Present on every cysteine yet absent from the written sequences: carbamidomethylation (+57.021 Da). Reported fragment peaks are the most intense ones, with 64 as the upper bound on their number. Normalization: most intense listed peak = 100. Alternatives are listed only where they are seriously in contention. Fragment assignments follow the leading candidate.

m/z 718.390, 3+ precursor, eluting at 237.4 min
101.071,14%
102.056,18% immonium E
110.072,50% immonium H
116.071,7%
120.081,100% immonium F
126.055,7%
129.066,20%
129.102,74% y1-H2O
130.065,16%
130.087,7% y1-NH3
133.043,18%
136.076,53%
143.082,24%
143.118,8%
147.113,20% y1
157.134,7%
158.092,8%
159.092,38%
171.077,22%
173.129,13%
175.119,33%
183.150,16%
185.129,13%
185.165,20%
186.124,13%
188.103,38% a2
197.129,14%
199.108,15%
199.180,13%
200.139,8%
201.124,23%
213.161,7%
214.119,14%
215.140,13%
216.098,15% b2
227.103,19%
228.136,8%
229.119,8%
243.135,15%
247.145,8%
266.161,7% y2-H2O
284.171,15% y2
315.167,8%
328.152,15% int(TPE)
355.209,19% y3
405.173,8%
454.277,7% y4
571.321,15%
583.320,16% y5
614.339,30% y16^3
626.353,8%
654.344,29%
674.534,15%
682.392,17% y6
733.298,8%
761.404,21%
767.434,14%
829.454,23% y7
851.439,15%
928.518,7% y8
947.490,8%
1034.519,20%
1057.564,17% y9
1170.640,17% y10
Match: NTPETVN(deam)LIIEVFVEVAHK 85%; or NTPETVNLIIEVFVEVAHK isolated at M+1 5%
A deamidated peptide is hard to tell from a heavier isotope of the unmodified one.
Chemical formula: C98H157N23O31 | Theoretical neutral mass: 2152.1416 Da | Source protein: Exportin-4 (XPO4, Q9C0E2) | Location: 847-865 | Taxon: Homo sapiens | Order not fixed by the main ion series: N1-T2, E4-I9

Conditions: The sample was prepared from Homo sapiens. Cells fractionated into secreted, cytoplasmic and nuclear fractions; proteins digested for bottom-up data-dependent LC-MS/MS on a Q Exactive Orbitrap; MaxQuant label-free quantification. Digestion: trypsin. Fragmentation was carried out by HCD.